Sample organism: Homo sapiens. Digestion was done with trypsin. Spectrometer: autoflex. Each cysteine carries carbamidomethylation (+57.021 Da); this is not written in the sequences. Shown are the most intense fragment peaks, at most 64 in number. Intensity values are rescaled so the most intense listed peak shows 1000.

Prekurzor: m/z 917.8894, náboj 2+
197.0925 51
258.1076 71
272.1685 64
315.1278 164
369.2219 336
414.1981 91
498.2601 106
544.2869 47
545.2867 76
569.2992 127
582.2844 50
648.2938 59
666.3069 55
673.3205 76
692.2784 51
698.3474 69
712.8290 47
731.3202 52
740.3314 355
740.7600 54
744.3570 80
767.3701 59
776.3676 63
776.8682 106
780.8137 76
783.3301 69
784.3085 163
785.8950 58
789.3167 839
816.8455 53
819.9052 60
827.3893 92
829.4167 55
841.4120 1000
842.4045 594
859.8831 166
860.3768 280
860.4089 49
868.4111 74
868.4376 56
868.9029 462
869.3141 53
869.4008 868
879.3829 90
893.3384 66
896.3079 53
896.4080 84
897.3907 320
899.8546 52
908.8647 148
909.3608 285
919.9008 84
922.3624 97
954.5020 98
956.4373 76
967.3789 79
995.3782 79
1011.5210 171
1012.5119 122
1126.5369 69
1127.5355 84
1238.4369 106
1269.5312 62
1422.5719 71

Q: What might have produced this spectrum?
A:
1) QEPIES[Phospho]DEEEAEPPR (probable)

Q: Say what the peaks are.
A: b2 at 258.1076 | y2 at 272.1685 | y3 at 369.2219 | y7++ at 414.1981 | y4 at 498.2601 | y5 at 569.2992 | b6-H3PO4 at 666.3069 | y6 at 698.3474 | y13-H3PO4++ at 740.3314 | y13-NH3++ at 780.8137 | y13++ at 789.3167 | y7 at 827.3893 | precursor-H2O++ at 908.8647 | precursor-NH3++ at 909.3608 | y8 at 956.4373 | y10 at 1238.4369 | y11-H3PO4 at 1269.5312

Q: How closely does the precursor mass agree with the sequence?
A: The calculated value is m/z 917.8726, and the resulting error is +18.3 ppm.